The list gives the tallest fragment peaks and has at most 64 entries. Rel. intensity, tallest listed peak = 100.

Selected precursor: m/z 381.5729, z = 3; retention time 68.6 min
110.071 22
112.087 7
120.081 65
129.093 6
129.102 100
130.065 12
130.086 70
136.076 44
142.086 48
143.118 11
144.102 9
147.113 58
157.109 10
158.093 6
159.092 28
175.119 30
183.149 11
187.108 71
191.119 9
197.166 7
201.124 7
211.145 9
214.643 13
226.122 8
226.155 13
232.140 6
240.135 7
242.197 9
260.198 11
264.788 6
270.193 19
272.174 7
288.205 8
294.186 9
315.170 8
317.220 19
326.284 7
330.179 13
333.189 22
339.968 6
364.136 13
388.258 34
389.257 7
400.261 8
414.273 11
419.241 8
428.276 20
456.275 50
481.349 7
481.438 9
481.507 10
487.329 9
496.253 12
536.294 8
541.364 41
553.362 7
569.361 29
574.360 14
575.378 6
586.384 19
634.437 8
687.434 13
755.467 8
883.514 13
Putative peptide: RIWLK(cm)AGLK, 75%
Peak annotations: 147.113: y(1), 260.198: y(2), 317.220: y(3), 388.258: y(4), 574.360: y(5), 687.434: y(6), 270.193: b(2), 456.275: b(3), 569.361: b(4), 755.467: b(5), 883.514: b(7), 129.102: y(1)-H2O, 130.086: y(1)-NH3, 242.197: a(2), 428.276: a(3), 541.364: a(4), 315.170: internal K(cm)AG, 112.087: imm. R-NH3, 159.092: imm. W

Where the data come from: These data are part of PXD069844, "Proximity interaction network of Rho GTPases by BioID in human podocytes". The biological source of the sample is Homo sapiens. Sample details: material: immortalized podocytes, streptavidin pulldown; treatment: BioID bait Cdc42; genotype: wild type. Digestion enzyme: trypsin. For these measurements the instrument was Orbitrap Fusion.